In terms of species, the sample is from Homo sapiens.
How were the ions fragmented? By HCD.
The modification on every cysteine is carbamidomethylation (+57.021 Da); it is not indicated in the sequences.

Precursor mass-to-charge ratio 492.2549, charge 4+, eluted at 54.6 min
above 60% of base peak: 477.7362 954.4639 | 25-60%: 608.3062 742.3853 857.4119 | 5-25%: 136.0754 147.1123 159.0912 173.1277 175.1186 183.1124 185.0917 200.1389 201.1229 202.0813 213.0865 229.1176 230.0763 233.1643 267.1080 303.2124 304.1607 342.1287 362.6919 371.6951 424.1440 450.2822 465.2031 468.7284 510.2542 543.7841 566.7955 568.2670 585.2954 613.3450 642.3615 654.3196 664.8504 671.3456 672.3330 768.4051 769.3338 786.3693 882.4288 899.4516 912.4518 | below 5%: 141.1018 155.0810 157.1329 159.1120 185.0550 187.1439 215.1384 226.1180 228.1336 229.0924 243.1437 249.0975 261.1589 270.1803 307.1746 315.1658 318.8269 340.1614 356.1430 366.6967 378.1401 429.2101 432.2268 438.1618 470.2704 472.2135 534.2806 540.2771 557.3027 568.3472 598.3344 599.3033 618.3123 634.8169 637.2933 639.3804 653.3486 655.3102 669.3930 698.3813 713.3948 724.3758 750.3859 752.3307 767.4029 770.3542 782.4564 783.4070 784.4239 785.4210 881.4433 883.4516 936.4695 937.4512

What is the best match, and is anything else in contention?
LDNNKISNIPDEYFKR (99%)

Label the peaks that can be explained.
175.12 (y1), 303.21 (y2), 450.28 (y3), 613.35 (y4), 307.17 (y4^2+), 742.39 (y5), 371.70 (y5^2+), 857.41 (y6), 429.21 (y6^2+), 954.46 (y7), 477.74 (y7^2+), 318.83 (y7^3+), 534.28 (y8^2+), 634.82 (y10^2+), 618.31 (y15^3+), 229.12 (b2), 585.30 (b5), 698.38 (b6), 785.42 (b7), 899.45 (b8), 724.38 (y5-H2O), 362.69 (y5-H2O^2+), 937.45 (y7-NH3), 468.73 (y7-H2O^2+), 568.27 (b5-NH3), 767.40 (b7-H2O), 881.44 (b8-H2O), 882.43 (b8-NH3), 201.12 (a2), 315.17 (a3), 557.30 (a5), 185.09 (int(PD-CO)), 200.14 (int(NI-CO)), 202.08 (int(SN)), 213.09 (int(PD)), 228.13 (int(NI)), 229.09 (int(NN)), 230.08 (int(DN)), 243.14 (int(NK)), 342.13 (int(PDE)), 470.27 (int(NNKI)), 472.21 (int(DNNK)), 136.08 (imm(Y))

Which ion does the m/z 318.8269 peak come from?
mz=318.8269; ion=y7^3+; description=the last 7 residues (PDEYFKR), charge 3+

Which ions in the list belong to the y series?
y1, y2, y3, y4, y5, y6, y7, y8, y10 and y15.

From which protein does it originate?
Lumican (LUM, P51884), residues 212 to 227.